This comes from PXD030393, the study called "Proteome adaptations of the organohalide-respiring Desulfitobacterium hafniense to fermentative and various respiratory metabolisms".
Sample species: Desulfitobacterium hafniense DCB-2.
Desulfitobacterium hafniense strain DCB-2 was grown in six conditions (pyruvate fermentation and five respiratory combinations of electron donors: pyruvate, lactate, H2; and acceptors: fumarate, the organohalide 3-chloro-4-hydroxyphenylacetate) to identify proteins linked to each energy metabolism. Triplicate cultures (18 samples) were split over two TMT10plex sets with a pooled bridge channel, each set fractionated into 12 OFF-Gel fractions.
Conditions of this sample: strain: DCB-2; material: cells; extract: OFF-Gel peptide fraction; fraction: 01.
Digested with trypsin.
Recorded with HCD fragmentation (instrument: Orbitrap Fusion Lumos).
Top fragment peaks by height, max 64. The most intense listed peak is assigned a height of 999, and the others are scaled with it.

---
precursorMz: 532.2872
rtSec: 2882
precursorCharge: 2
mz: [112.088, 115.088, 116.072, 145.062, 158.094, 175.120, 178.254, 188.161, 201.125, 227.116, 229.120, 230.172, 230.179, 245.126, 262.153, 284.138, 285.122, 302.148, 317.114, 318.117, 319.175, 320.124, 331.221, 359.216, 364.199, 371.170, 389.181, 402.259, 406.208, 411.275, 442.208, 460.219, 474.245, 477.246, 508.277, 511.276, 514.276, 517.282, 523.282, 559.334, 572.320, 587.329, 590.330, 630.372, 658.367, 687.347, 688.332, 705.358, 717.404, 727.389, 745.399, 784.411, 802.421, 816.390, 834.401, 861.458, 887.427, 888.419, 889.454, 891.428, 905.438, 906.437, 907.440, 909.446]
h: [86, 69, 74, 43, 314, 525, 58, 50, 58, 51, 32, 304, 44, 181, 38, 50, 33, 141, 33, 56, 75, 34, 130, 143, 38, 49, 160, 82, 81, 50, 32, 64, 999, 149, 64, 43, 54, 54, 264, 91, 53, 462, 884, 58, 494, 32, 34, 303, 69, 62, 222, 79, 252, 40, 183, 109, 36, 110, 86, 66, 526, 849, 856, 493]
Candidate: [TMT6plex]-EDIASGSR
Match confidence: confident, 99%
Close rivals: nothing close
Modified residues: a TMT 6/10/11-plex tag on the N-terminus
Elemental formula: C40[13C]4H75N12[15N]O17
Theoretical neutral mass: 1062.5508 Da
Mass error: +8.5 ppm
Bond coverage: 7 of 7
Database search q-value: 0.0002
Organism: Desulfitobacterium hafniense
Precursor neutral mass: 1062.560 Da
Fragment annotation:
b2	474.245
y6	590.330
y1	175.120
b4	658.367
b3	587.329
y1-NH3	158.094
whole tag	230.172
y7	705.358
prec-H2O^2+	523.282
b6	802.421
b5	745.399
y2-NH3	245.126
y4-NH3	389.181
y5	477.246
b1	359.216
y3-NH3	302.148
a1	331.221
a7	861.458
a3	559.334
Imm-R-NH3	112.088
b7	889.454
y4	406.208
b6-H2O	784.411
y3	319.175
a5	717.404
y5-NH3	460.219
b5-H2O	727.389
int(DI-CO)	201.125
a4	630.372
y6-H2O	572.320
int(SG)	145.062
y2	262.153
y7-NH3	688.332
y7-H2O	687.347
int(DI)	229.120